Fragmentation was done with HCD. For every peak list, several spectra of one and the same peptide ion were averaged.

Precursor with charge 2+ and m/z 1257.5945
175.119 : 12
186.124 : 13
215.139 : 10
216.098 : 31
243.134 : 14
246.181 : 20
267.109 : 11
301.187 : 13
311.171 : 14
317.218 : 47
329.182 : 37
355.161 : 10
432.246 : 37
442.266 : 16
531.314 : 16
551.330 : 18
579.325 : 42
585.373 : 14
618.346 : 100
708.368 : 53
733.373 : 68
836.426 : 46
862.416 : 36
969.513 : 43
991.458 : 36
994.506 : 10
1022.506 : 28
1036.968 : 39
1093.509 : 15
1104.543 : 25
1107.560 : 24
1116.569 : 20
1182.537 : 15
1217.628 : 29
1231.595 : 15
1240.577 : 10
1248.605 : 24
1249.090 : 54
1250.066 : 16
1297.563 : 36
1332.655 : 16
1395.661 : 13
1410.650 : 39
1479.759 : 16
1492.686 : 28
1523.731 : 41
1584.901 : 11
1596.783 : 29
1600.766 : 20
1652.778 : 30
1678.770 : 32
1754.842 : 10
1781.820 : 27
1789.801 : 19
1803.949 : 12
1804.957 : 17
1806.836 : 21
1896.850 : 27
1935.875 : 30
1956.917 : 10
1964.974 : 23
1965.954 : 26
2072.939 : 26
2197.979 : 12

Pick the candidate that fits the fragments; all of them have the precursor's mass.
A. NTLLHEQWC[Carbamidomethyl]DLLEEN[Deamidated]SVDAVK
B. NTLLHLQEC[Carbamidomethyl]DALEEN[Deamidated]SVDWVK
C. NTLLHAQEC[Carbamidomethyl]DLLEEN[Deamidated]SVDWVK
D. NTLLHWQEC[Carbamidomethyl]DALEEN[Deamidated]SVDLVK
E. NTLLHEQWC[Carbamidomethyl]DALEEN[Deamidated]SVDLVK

A
In terms of matched b and y ions, the counts are 33 for A, 12 for B, 14 for C, 15 for D and 19 for E.

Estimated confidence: very high
Explained peaks: 215.139 internal TL, 216.098 b(2), 243.134 internal LE, 246.181 y(2), 267.109 internal HE, 301.187 a(3), 311.171 b(3)-H2O, 317.218 y(3), 329.182 b(3), 432.246 y(4), 442.266 b(4), 531.314 y(5), 551.330 a(5), 579.325 b(5), 618.346 y(6), 708.368 b(6), 733.373 y(7), 836.426 b(7), 862.416 y(8), 991.458 y(9), 994.506 a(8), 1022.506 b(8), 1036.968 y(17)²⁺, 1093.509 y(18)²⁺, 1104.543 y(10), 1182.537 b(9), 1217.628 y(11), 1249.090 p-NH3²⁺, 1297.563 b(10), 1332.655 y(12), 1410.650 b(11), 1492.686 y(13), 1523.731 b(12), 1652.778 b(13), 1678.770 y(14), 1781.820 b(14), 1789.801 y(15)-NH3, 1806.836 y(15), 1896.850 b(15), 1935.875 y(16), 2072.939 y(17), 2197.979 b(18)